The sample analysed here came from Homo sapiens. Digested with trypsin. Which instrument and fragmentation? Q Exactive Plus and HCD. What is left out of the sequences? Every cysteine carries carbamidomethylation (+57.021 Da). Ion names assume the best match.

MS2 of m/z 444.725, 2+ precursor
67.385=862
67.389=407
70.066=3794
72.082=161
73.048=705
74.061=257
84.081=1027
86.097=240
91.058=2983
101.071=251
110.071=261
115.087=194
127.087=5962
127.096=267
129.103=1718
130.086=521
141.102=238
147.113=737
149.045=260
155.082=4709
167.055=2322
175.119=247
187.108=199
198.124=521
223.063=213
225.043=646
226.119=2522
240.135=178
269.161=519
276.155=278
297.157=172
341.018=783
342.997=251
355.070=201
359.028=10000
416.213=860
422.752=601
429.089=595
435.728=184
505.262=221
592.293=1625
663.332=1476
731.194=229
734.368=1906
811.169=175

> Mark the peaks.
m/z 70.066: P immonium
m/z 74.061: T immonium
m/z 84.081: K-NH3 immonium
m/z 101.071: Q immonium
m/z 127.087: a2
m/z 129.103: y1-H2O
m/z 130.086: y1-NH3
m/z 147.113: y1
m/z 155.082: b2
m/z 198.124: a3
m/z 226.119: b3
m/z 240.135: PAA internal
m/z 269.161: a4
m/z 276.155: y2
m/z 297.157: b4
m/z 416.213: y8(2+)
m/z 505.262: y4
m/z 592.293: y5
m/z 663.332: y6
m/z 734.368: y7

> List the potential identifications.
GPAASTQEK
Est. probability: 0.99

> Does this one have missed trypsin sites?
No missed cleavages.